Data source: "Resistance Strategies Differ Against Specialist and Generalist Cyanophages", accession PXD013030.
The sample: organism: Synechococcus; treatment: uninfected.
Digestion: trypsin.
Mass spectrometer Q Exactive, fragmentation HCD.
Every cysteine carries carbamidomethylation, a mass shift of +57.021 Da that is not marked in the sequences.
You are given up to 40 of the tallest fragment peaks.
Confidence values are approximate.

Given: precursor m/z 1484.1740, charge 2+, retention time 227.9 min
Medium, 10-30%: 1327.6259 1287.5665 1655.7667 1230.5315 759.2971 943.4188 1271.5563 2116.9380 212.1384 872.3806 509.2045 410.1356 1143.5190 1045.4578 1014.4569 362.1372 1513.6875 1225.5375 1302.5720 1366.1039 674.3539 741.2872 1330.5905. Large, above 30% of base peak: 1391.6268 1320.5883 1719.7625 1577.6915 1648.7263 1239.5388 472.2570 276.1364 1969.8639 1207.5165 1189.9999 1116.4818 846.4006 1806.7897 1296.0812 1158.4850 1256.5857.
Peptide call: KM[Oxidation]PVTTGDCSNIAGEAASYFDM[Oxidation]VISAIS, 99%
Modifications: oxidation on M2 and oxidation on M22; Calculated mass: 2966.3348 Da; Precursor mass error: -0.4 ppm; Intensity explained: 83%; Cleavages seen: 17 of 27; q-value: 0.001; Order not shown by the fragments: K1-M2, P3-V4, G7-D8, C9-N11, G14-E15, S25-S28
Peak annotations:
212.1384 b2-CH4SO
276.1364 b2
362.1372 DM[Oxidation]V internal
410.1356 FDM[Oxidation] internal
472.2570 b4
509.2045 FDM[Oxidation]V internal
674.3539 b6
846.4006 b8
1116.4818 b21^2
1189.9999 b22^2
1207.5165 b11
1230.5315 b23-H2O^2
1239.5388 b23^2
1256.5857 b12-CH4SO
1287.5665 b24-NH3^2
1296.0812 b24^2
1302.5720 b12-H2O
1320.5883 b12
1327.6259 b13-CH4SO
1330.5905 b25-H2O^2
1366.1039 b26-H2O^2
1391.6268 b13
1513.6875 b15-CH4SO
1577.6915 b15
1648.7263 b16
1655.7667 b17-CH4SO
1719.7625 b17
1806.7897 b18
1969.8639 b19
2116.9380 b20